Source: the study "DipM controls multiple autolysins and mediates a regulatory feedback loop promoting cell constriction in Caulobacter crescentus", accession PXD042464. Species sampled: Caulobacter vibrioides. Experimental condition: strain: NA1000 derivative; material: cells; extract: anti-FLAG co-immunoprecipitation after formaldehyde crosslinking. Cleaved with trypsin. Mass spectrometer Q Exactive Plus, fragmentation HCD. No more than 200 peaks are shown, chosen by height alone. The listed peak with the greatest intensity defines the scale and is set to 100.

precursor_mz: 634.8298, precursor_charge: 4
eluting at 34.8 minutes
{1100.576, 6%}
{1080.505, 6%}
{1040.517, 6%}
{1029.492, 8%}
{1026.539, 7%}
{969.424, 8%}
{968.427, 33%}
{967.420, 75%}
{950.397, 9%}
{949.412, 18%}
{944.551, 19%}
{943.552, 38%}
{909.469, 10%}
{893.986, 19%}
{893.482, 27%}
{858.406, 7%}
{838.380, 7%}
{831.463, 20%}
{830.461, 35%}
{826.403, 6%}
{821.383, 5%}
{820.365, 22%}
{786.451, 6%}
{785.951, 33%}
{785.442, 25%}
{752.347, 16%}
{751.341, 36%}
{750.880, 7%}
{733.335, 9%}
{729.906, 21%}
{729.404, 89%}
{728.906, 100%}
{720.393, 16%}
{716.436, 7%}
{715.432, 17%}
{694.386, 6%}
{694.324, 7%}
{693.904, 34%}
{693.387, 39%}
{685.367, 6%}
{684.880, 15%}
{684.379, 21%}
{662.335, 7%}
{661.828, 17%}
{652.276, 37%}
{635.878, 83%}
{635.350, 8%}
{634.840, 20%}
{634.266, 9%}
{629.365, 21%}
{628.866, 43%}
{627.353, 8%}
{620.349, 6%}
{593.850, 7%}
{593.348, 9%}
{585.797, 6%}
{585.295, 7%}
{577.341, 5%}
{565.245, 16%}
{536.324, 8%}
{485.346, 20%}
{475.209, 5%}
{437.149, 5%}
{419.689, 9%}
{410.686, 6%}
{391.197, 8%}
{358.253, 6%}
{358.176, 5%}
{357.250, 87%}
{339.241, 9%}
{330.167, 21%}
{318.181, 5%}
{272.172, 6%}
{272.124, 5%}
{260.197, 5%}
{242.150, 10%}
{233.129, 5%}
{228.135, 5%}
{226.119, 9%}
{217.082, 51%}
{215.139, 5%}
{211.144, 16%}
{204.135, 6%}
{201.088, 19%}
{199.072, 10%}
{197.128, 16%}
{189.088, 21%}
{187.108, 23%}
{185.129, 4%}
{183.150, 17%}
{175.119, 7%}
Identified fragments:
260.197 y2 +LK
357.250 y3 +P
485.346 y4 +K
715.432 y6 +TE
830.461 y7 +D
943.552 y8 +L
536.324 y9^2 +K
593.348 y10^2 +N
628.866 y11^2 +A
693.387 y12^2 +E
728.906 y13^2 +A
785.442 y14^2 +L
893.482 y16^2 +SE
565.245 b4
652.276 b5 +S
751.341 b6 +V
838.380 b7 +S
419.689 b7^2
967.420 b8 +E
1080.505 b9 +L
733.335 b13^2
339.241 y3-H2O
620.349 y11-NH3^2
684.379 y12-H2O^2
720.393 y13-NH3^2
820.365 b7-H2O
410.686 b7-H2O^2
949.412 b8-H2O
950.397 b8-NH3
475.209 b8-H2O^2
183.150 internal PL-CO
185.129 internal LA
187.108 internal SV
189.088 internal SE-CO
199.072 internal SE-H2O
201.088 internal AE
211.144 internal PL
217.082 internal SE
272.124 internal AEA
330.167 internal SEL
358.253 y3+i
593.850 y10^2+i
629.365 y11^2+i
684.880 y12-H2O^2+i
716.436 y6+i
729.404 y13^2+i
729.906 y13^2+2i
752.347 b6+i
785.951 y14^2+i
786.451 y14^2+2i
831.463 y7+i
893.986 y16^2+i
944.551 y8+i
968.427 b8+i
969.424 b8+2i
Possible peptides:
- [+43.0058]-KFDMSVSELAEANKLDTEKPLK (55%)
- another sequence or form (45%)
Neutral mass: 2535.290 Da